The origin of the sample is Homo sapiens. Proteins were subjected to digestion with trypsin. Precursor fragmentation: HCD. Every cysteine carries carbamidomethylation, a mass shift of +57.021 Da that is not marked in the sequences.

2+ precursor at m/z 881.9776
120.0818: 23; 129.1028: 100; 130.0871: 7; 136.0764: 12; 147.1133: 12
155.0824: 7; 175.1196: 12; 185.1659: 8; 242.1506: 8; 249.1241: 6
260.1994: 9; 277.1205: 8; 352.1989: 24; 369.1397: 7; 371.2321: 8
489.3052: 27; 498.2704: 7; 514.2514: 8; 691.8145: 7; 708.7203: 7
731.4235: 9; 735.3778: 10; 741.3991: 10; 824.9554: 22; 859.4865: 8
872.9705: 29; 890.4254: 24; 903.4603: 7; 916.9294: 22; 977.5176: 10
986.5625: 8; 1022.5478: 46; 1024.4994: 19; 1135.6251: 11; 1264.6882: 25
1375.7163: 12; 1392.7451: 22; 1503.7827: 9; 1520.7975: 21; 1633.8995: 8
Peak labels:
129.1028: y1-H2O
1022.5478: y8
872.9705: precursor-H2O++
489.3052: y4
1264.6882: y10
1392.7451: y11
147.1133: y1
136.0764: Y immonium
1375.7163: b11
1135.6251: y9
731.4235: y6
260.1994: y2
1503.7827: b12
1633.8995: y13
371.2321: b3
859.4865: y7
130.0871: y1-NH3
Best candidate: [+42.0106]-SKLQEIYQELTQLK, 90%
Calculated monoisotopic mass: 1761.9513 Da | Intensity explained: 55% | Bonds covered: 11 of 13